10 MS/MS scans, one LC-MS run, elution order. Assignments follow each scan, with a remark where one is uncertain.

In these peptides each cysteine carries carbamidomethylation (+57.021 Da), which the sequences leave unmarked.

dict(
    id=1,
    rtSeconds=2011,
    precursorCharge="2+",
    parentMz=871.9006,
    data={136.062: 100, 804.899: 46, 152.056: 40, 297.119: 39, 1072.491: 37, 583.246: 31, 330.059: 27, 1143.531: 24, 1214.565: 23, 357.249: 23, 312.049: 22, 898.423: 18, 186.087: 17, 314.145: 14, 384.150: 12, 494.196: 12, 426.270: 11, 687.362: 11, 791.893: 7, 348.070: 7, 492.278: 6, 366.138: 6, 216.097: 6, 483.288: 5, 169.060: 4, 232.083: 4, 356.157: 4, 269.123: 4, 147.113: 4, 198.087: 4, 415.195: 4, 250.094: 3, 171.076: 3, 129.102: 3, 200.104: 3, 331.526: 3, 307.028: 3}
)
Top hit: QGQSQAASSSSVTS(ph)PIK (very likely, 90%)
Elemental formula: C67H116N21O31P; Species: Homo sapiens
Assigned peaks: y1 = 147.113, y3 = 357.249, y8 = 898.423, y10 = 1072.491, y11 = 1143.531, y12 = 1214.565, b2 = 186.087, b3 = 314.145, y1-H2O = 129.102, y4-H3PO4 = 426.270, b2-NH3 = 169.060, b3-NH3 = 297.119, b4-NH3 = 384.150, b6-NH3 = 583.246, int QS-H2O = 198.087, int QA = 200.104, int QS = 216.097, int QSQA = 415.195

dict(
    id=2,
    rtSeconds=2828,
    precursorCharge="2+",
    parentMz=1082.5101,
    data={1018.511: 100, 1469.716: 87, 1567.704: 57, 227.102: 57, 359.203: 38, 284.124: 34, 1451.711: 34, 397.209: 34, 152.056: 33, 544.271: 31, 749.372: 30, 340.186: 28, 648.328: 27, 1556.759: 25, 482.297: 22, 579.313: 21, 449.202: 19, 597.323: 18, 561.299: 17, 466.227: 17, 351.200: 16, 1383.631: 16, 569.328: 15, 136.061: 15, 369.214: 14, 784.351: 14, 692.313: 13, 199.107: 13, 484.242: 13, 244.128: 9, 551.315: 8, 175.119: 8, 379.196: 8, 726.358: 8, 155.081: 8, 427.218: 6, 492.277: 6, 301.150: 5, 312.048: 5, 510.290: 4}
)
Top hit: LGPELSPSPTS(ph)PTATSTTPSR (very likely, 95%)
Elemental formula: C88H147N24O37P; Species: Homo sapiens
Assigned peaks: y1 = 175.119, y3 = 359.203, y5 = 561.299, y6 = 648.328, y7 = 749.372, y10 = 1018.511, y13 = 1383.631, y13 2+ = 692.313, y15 = 1567.704, y15 2+ = 784.351, b4 = 397.209, b5 = 510.290, b6 = 597.323, y5-NH3 = 544.271, y15-H3PO4 = 1469.716, y16-H3PO4 = 1556.759, b4-H2O = 379.196, b5-H2O = 492.277, b6-H2O = 579.313, a4 = 369.214, a5 = 482.297, a6 = 569.328, int GP = 155.081, int PT = 199.107, int PE = 227.102, int GPE = 284.124, int PEL = 340.186, int PELS = 427.218

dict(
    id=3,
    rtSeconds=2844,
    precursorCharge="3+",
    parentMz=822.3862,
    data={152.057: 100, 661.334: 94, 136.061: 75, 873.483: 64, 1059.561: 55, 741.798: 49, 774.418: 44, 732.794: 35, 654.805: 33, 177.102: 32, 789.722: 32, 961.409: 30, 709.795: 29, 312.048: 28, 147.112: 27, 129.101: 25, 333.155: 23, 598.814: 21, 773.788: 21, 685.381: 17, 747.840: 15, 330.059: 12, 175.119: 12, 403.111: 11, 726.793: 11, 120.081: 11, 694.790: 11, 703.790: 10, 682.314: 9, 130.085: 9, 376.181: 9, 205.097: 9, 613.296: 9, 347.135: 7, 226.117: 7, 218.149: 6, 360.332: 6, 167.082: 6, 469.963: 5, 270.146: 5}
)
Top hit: LSSESHHGGS(ph)PIHWVLPAGMSAK (toss-up, 45%) / LS(ph)SESHHGGSPIHWVLPAGMSAK (long shot, 20%) / LSS(ph)ESHHGGSPIHWVLPAGMSAK (long shot, 15%) / LSSES(ph)HHGGSPIHWVLPAGMSAK (long shot, 10%)
Localization is not certain.
Species: Homo sapiens
Assigned peaks under the best match: y1 = 147.112, y2 = 218.149, y7 = 661.334, y8 = 774.418, y9 = 873.483, y10 = 1059.561, y11 2+ = 598.814, b13 2+ = 703.790, y1-H2O = 129.101, y1-NH3 = 130.085, b3-H2O = 270.146, b10-H3PO4 = 961.409, b13-H3PO4 2+ = 654.805, b13-H2O 2+ = 694.790, b14-H3PO4 2+ = 747.840, prec-H3PO4 3+ = 789.722, int PAG = 226.117, int AGMS = 347.135

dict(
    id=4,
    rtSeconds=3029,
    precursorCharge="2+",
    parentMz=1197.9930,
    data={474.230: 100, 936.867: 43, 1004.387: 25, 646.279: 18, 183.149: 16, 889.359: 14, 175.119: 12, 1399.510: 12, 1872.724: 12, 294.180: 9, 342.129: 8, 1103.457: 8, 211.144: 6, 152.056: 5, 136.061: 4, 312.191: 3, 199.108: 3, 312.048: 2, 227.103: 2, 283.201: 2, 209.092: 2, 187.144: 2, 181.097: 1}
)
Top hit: LTPLPEDNS(ph)MNVDQDGDPSDR (very likely, 90%)
Elemental formula: C93H148N27O43PS; Species: Homo sapiens
Assigned peaks: y1 = 175.119, y4 = 474.230, y6 = 646.279, y8 = 889.359, y9 = 1004.387, y10 = 1103.457, b3 = 312.191, y17-H3PO4 = 1872.724, y17-H3PO4 2+ = 936.867, b3-H2O = 294.180, a2 = 187.144, int TP-H2O = 181.097, int PL-CO = 183.149, int TP = 199.108, int PE-H2O = 209.092, int PL = 211.144, int PE = 227.103, int PED = 342.129

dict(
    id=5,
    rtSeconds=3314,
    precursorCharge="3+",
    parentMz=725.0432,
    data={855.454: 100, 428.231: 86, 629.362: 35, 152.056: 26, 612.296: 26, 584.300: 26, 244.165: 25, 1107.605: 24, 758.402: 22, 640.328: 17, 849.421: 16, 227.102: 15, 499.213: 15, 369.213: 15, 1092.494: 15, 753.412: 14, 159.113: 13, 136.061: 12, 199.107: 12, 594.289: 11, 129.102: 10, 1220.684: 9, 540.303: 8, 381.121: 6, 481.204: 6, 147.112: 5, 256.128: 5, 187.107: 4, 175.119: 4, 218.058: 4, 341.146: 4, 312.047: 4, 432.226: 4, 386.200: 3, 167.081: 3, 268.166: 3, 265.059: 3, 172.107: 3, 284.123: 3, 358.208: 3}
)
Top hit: SVS(ph)LVKDEPGLLPEGGSALPK (very likely, 95%)
Elemental formula: C93H158N23O34P; Species: Homo sapiens
Assigned peaks: y1 = 147.112, y2 = 244.165, y7 = 629.362, y8 = 758.402, y9 = 855.454, y9 2+ = 428.231, b2 = 187.107, b10 = 1092.494, y1-H2O = 129.102, b3-H3PO4 = 256.128, b4-H3PO4 = 369.213, b11-H3PO4 = 1107.605, b11-H2O 2+ = 594.289, b12-H3PO4 = 1220.684, a2 = 159.113, int EP-CO = 199.107, int EP = 227.102, int PGL = 268.166, int EPG = 284.123, int PEGG = 341.146, int PEGGSA = 499.213

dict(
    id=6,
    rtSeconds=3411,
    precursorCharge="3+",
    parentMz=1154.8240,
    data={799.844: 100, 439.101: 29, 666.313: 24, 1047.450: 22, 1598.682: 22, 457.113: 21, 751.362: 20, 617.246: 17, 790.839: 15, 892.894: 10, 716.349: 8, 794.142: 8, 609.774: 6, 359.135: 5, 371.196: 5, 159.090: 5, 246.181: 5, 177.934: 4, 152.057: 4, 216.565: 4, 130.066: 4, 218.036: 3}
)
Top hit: SPTTS(ph)PIYHNGQDLSWPGPANDSTLEAQY(ph)R (long shot, 25%) / S(ph)PTTSPIYHNGQDLSWPGPANDSTLEAQY(ph)R (long shot, 20%)
Localization is not certain.
Assigned peaks under the best match: y4 = 617.246, y8 = 1047.450, y14 = 1598.682, y14 2+ = 799.844, y15 2+ = 892.894, y14-H2O 2+ = 790.839, Imm-W = 159.090

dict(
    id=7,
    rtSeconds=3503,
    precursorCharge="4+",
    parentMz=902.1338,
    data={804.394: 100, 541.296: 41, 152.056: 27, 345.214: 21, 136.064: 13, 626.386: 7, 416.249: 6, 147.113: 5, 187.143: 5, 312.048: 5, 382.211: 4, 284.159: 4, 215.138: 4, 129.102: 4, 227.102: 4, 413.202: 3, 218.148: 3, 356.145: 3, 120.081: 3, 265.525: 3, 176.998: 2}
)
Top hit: YMAENPTAGVVQEEEEDNLEY(ph)DSDGNPIAPTK (long shot, 25%) / YMAENPTAGVVQEEEEDNLEYDS(ph)DGNPIAPTK (long shot, 20%) / YMAENPT(ph)AGVVQEEEEDNLEYDSDGNPIAPTK (long shot, 5%) / Y(ph)MAENPTAGVVQEEEEDNLEYDSDGNPIAPTK (long shot, 5%)
Localization is not certain.
Assigned peaks under the best match: y1 = 147.113, y3 = 345.214, y4 = 416.249, y6 = 626.386, y1-H2O = 129.102

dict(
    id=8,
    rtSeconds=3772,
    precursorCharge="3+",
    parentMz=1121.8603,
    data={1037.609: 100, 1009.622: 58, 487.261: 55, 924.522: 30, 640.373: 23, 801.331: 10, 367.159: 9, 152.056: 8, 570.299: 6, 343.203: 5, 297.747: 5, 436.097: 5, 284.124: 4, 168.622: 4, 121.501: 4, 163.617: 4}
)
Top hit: RVVLGDGVQLPPGDYSTT(ph)PGGTLFSTT(ph)PGGTR (long shot, 15%) / RVVLGDGVQLPPGDYSTTPGGTLFS(ph)TT(ph)PGGTR (long shot, 10%) / RVVLGDGVQLPPGDY(ph)STTPGGTLFSTT(ph)PGGTR (long shot, 5%) / RVVLGDGVQLPPGDYS(ph)TTPGGTLFSTT(ph)PGGTR (long shot, 5%)
Localization is not certain.
Assigned peaks under the best match: y5 = 487.261, b6 = 640.373, b9 = 924.522, b10 = 1037.609, y6-H3PO4 = 570.299, a10 = 1009.622, int PPGD = 367.159

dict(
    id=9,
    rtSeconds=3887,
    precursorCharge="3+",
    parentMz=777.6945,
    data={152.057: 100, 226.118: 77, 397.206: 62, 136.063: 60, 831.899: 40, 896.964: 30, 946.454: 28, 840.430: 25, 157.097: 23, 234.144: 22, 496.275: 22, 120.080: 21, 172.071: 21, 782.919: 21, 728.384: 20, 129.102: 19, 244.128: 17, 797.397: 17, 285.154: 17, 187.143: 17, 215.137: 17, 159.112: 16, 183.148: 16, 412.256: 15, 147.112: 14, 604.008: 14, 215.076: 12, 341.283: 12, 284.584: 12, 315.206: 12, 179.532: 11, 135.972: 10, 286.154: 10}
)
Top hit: VGSVLDSRVS(ph)VDS(ph)NLFVYSK (toss-up, 40%) / VGSVLDS(ph)RVSVDS(ph)NLFVYSK (long shot, 25%) / VGSVLDS(ph)RVS(ph)VDSNLFVYSK (long shot, 20%)
Localization is not certain.
Species: Homo sapiens
Assigned peaks under the best match: y1 = 147.112, y2 = 234.144, y3 = 397.206, y4 = 496.275, b2 = 157.097, b3 = 244.128, y14-H3PO4 2+ = 831.899, b3-H2O = 226.118, a2 = 129.102, Imm-F = 120.080

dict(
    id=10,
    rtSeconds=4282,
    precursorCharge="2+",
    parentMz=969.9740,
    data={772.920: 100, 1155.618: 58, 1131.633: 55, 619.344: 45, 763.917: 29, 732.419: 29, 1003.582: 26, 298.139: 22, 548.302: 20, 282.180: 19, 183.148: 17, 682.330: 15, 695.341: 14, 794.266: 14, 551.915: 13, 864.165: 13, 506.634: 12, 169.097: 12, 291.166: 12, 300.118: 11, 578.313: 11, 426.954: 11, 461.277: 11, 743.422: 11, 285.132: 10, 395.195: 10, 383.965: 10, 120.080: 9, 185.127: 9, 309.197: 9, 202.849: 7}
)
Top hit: S(ph)IDPDSIQSALLASGLGSK (very likely, 95%)
Elemental formula: C79H136N21O33P; Species: Homo sapiens
Assigned peaks: y3 = 291.166, y5 = 461.277, y6 = 548.302, y7 = 619.344, y8 = 732.419, y11 = 1003.582, y12 = 1131.633, y16-NH3 2+ = 763.917, b3-H3PO4 = 298.139, b4-H3PO4 = 395.195, int AL = 185.127, int PDS = 300.118

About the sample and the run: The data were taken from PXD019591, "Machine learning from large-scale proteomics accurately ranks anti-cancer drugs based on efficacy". The sample derives from Homo sapiens. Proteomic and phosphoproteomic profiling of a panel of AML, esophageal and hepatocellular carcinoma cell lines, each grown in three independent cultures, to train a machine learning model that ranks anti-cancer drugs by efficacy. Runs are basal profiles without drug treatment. Sample details: material: cancer cell line. Peptides were produced with trypsin as the protease. Mass spectrometer: Q Exactive Plus.